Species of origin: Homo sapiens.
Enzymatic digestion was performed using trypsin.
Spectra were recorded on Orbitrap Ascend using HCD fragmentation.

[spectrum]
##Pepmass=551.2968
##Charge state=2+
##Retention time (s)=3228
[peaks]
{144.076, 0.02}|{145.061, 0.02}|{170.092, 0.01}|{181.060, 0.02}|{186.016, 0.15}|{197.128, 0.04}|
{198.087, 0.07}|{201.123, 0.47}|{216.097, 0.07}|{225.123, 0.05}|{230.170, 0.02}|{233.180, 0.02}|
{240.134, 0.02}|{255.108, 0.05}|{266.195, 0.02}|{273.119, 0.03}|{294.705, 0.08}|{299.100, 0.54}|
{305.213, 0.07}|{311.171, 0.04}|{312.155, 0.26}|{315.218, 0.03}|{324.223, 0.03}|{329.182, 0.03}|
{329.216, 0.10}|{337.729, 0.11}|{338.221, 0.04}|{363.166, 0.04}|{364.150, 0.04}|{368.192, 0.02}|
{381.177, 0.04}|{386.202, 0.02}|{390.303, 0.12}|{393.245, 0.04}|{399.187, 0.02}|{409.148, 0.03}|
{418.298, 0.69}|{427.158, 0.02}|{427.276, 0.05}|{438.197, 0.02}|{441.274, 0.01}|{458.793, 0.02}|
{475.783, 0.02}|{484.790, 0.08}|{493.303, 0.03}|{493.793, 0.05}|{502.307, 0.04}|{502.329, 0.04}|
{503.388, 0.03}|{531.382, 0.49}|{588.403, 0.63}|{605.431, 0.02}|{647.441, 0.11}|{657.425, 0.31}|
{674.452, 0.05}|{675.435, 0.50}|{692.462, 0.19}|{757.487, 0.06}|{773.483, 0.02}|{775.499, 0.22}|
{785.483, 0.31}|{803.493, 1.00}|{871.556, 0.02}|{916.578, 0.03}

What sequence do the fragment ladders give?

The precursor sits at m/z 551.2968 with charge 2+, so the neutral mass is 1100.579 Da.

y ions in order from the C-terminus, measured from water plus a proton (19.018):
y1 186.016: +166.998 = S(+79.97)
y2 299.100: +113.084 = L/I
y3 427.158: +128.058 = Q
MH+ - last y ion: 674.43 = an unassigned stretch

b series, read from the N-terminus, starting from a proton (1.007):
b1 418.298: +417.291 = L/I with the terminal +304.21
b2 531.382: +113.084 = L/I
b3 588.403: +57.021 = G
b4 675.435: +87.032 = S
b5 803.493: +128.058 = Q
b6 916.578: +113.085 = L/I
From the final b ion to the full peptide (MH+, water subtracted): 167.00 = S(+79.97)

matched_peptide = (tmtpro)-LLGSQLS(ph); calculated_mass = 1100.580 Da. The steps do not tell L from I, so the letters chosen there are not shown by the ladders.

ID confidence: 99%
Annotated peaks: 145.061 GS internal; 186.016 y1; 198.087 SQ-H2O internal; 201.123 y2-H3PO4; 216.097 SQ internal; 255.108 GSQ-H2O internal; 273.119 GSQ internal; 299.100 y2; 305.213 intact tag; 329.182 y3-H3PO4; 386.202 LGSQ internal; 390.303 a1; 409.148 y3-H2O; 418.298 b1; 427.158 y3; 502.307 parent-H3PO4++; 503.388 a2; 531.382 b2; 588.403 b3; 647.441 a4; 657.425 b4-H2O; 675.435 b4; 775.499 a5; 785.483 b5-H2O; 803.493 b5; 916.578 b6